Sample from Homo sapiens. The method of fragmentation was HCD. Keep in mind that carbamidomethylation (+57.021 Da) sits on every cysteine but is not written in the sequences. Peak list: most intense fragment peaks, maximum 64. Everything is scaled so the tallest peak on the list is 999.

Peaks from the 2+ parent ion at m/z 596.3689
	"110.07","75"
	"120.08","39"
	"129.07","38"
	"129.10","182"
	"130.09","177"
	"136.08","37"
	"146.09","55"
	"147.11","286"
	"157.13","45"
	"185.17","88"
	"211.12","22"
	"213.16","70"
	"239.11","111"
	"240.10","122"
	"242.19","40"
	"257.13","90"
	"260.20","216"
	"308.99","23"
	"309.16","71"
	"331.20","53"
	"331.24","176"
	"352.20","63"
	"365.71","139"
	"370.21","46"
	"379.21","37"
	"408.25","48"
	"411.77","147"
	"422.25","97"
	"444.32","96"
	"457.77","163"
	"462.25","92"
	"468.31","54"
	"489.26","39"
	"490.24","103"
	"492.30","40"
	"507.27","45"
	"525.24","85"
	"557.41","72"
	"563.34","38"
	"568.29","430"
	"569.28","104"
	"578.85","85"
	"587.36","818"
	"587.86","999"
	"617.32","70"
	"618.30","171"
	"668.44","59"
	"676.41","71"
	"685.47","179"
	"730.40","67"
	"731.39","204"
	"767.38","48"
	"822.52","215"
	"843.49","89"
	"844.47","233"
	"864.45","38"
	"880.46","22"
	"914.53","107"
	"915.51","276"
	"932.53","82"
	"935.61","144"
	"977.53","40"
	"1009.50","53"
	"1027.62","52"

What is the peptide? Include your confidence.
QQLHQLLALK (near certain)

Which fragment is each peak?
parent-NH3^2 at 587.86, parent-H2O^2 at 587.36, y1 at 147.11, b8-NH3 at 915.51, b7-NH3 at 844.47, y2 at 260.20, y7 at 822.52, b6-NH3 at 731.39, y1-H2O at 129.10, y6 at 685.47, y1-NH3 at 130.09, y3 at 331.24, b5-NH3 at 618.30, b8-H2O^2 at 457.77, y7^2 at 411.77, y8 at 935.61, b6-H2O^2 at 365.71, b2-NH3 at 240.10, b2-H2O at 239.11, b8-H2O at 914.53, b4-NH3 at 490.24, b7-H2O^2 at 422.25, y4 at 444.32, b2 at 257.13, b7-H2O at 843.49, b8 at 932.53, immonium H at 110.07, y5 at 557.41, b5-H2O^2 at 309.16, b5-H2O at 617.32, b6-H2O at 730.40, b3-H2O at 352.20, y6-NH3 at 668.44, y8^2 at 468.31, b9-H2O at 1027.62, b3 at 370.21, b4 at 507.27, y2-H2O at 242.19, int LHQL at 492.30, b4-H2O at 489.26, int QLH at 379.21

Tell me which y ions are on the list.
y1, y2, y3, y4, y5, y6, y7 and y8.

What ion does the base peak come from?
The ion at m/z 587.86 is parent-NH3^2, corresponding to the whole peptide after loss of ammonia.